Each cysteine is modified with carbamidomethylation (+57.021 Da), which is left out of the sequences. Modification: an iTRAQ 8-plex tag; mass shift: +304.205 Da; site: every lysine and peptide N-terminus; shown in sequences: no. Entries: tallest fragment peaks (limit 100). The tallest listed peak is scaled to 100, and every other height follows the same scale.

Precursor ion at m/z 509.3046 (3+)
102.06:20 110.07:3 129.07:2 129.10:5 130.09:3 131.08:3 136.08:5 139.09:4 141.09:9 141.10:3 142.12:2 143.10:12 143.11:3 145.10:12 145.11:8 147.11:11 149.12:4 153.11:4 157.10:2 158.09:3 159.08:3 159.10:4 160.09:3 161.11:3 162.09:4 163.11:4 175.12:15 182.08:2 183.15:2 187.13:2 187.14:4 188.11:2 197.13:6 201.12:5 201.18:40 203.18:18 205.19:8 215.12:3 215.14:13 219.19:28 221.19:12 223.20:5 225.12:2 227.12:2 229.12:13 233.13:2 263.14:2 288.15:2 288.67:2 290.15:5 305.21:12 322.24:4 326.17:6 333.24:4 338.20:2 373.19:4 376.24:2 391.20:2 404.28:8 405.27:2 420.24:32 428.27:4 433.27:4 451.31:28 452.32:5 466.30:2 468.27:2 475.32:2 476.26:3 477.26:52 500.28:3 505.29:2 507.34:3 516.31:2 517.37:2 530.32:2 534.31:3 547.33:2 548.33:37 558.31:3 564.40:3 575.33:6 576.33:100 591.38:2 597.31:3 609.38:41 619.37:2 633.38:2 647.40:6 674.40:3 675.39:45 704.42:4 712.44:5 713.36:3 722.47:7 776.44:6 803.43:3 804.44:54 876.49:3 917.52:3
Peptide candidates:
#1 DGVVEITGK | almost certain, 99%
Modifications: only the fixed ones; Formula: C53[13C]14H116N16[15N]2O21; Theoretical neutral mass: 1524.8973 Da; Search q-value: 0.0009; Protein match: Heat shock protein beta-1 (HSPB1, P04792); Location: 115-123; Organism: Homo sapiens; Residues the ladder does not order: T7-G8
Assignments:
- y1, 451.31
- y3, 609.38
- y4, 722.47
- b1, 420.24
- b2, 477.26
- b3, 576.33
- b4, 675.39
- b5, 804.44
- b6, 917.52
- y3-H2O, 591.38
- b3-H2O, 558.31
- a3, 548.33
- a4, 647.40
- a5, 776.44
- int GV-CO, 129.10
- int TG-CO, 131.08
- int GV, 157.10
- int TG, 159.08
- int IT-CO, 187.14
- int IT-H2O, 197.13
- int VE-CO, 201.12
- int IT, 215.14
- int VE, 229.12
- imm E, 102.06
- cleaved tag, 305.21

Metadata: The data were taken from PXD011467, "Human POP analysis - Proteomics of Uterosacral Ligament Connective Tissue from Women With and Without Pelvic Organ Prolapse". Source species: Homo sapiens. Recorded for this sample: material: uterosacral ligament connective tissue. The digestion used trypsin. Instrument for these spectra: Q Exactive.